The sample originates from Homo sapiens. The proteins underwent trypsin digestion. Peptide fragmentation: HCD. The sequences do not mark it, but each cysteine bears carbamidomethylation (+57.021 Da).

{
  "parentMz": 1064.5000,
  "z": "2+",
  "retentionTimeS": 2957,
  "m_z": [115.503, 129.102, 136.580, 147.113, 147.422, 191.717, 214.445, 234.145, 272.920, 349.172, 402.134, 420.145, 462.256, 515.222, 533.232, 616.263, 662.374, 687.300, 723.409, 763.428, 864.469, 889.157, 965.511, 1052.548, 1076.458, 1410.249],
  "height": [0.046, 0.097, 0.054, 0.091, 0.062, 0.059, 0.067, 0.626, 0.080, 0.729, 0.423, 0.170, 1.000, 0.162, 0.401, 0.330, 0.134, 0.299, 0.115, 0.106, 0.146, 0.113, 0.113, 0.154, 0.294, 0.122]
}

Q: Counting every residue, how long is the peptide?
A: Peptide length = 20 residues.

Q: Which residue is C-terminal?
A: Lysine (K).

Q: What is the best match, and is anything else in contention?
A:
  [+42.0106]-M[+15.9949]TEITAEGNASTTTTVIDSK | 99%

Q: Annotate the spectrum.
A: 462.26 [y4]; 349.17 [y3]; 234.15 [y2]; 402.13 [b3-H2O]; 533.23 [b4]; 616.26 [b5-H2O]; 687.30 [b6-H2O]; 1076.46 [b10]; 420.15 [b3]; 515.22 [b4-H2O]; 1052.55 [y10]; 864.47 [y8]; 662.37 [y6]; 965.51 [y9]; 763.43 [y7]; 129.10 [y1-H2O]; 147.11 [y1]

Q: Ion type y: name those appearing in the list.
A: y1, y2, y3, y4, y6, y7, y8, y9 and y10.

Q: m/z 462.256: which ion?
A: At m/z 462.256 the ion is y4, which denotes the last 4 residues (IDSK), charge 1+.

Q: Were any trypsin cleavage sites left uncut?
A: Missed sites: 0.